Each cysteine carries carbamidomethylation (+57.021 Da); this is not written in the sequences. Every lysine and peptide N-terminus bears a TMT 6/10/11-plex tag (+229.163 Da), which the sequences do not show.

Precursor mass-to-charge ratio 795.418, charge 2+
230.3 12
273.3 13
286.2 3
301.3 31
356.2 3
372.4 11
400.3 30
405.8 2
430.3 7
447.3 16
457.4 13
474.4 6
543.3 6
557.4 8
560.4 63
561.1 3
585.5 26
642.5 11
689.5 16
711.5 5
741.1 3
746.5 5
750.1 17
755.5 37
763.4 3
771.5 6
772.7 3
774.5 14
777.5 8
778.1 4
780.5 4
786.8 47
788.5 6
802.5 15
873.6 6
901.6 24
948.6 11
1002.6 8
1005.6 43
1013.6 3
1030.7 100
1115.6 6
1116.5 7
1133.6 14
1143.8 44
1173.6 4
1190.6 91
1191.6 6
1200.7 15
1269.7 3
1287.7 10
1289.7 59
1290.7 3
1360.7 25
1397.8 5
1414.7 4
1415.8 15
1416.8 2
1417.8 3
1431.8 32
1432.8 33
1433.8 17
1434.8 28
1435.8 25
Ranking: {"AVGQGCVEIGSQR": "99%"}
Share of listed intensity explained: 75%
Bonds covered: 12 of 12
Source protein: Retinoblastoma-associated protein (RB1, P06400)
Taxon: Homo sapiens
Peak identities: 447.3 y4 | 560.4 y5 | 689.5 y6 | 788.5 y7 | 948.6 y8 | 1005.6 y9 | 1133.6 y10 | 1190.6 y11 | 1289.7 y12 | 301.3 b1 | 400.3 b2 | 457.4 b3 | 585.5 b4 | 642.5 b5 | 802.5 b6 | 901.6 b7 | 1030.7 b8 | 1143.8 b9 | 1200.7 b10 | 1287.7 b11 | 1415.8 b12 | 286.2 y2-NH3 | 430.3 y4-NH3 | 543.3 y5-NH3 | 771.5 y7-NH3 | 1115.6 y10-H2O | 1116.5 y10-NH3 | 1173.6 y11-NH3 | 1013.6 b8-NH3 | 1269.7 b11-H2O | 1397.8 b12-H2O | 273.3 a1 | 372.4 a2 | 557.4 a4 | 774.5 a6 | 873.6 a7 | 1002.6 a8 | 786.8 p-H2O(2+) | 772.7 y7-NH3+i | 1191.6 y11+i | 1290.7 y12+i | 1416.8 b12+i

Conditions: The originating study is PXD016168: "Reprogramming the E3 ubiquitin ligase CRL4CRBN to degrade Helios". The sample is from Homo sapiens. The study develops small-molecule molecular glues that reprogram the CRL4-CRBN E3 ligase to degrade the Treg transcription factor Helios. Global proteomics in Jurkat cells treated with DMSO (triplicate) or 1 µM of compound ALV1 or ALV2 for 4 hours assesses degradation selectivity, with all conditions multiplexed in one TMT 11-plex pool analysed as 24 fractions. Conditions of this sample: run type: fraction series; strain: Jurkat; material: cells; health: T-cell acute lymphoblastic leukemia cell line; time: 4 hours; tmt channels: vehicle (DMSO) x3, ALV1 1 µM, ALV2 1 µM; fraction: 11. Peptides were generated by digestion with trypsin. Precursors were fragmented using CID; instrument: Orbitrap Fusion Lumos. MS2 resolution: low (0.5 m/z tolerance).